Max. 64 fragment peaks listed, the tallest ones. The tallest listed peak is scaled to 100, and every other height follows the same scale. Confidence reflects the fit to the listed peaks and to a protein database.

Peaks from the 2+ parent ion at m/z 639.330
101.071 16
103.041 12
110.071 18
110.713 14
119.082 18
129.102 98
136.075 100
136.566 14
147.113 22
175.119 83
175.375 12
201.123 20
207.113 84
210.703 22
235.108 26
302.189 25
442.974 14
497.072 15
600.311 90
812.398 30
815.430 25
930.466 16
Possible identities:
- AYLDSKPVNDR, probability 0.99
Mods: none | Chemical formula: C55H88N16O19 | Calculated mass: 1276.6412 Da | Backbone bonds with an ion: 5 of 10 | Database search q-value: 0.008 | From protein: Uncharacterized protein (PTTT1_LOCUS8106, A0A8J9X3R4) | Residues whose order the peaks leave open: A1-Y2, S5-K6, P7-D10
Fragment ions:
| m/z | ion |
|---|---|
| 136.075 | immonium Y |
| 175.119 | y1+ |
| 207.113 | a2+ |
| 235.108 | b2+ |
| 600.311 | y5+ |
| 815.430 | y7+ |
| 930.466 | y8+ |

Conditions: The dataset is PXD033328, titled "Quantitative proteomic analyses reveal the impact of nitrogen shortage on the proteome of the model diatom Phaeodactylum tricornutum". The sample is from Phaeodactylum tricornutum. 20 µg protein stacked in NuPAGE gel, in-gel trypsin digestion, tip-based strong cation exchange into 4 fractions, C18 desalting; nanoLC (Reprosil C18, 140 min gradient) on Q Exactive HF, data-dependent MS/MS. The sample: strain: Pt1 CCMP2561; material: cells; time: 7 days. The proteins were cleaved with trypsin. Recorded with HCD fragmentation (instrument: Q Exactive HF).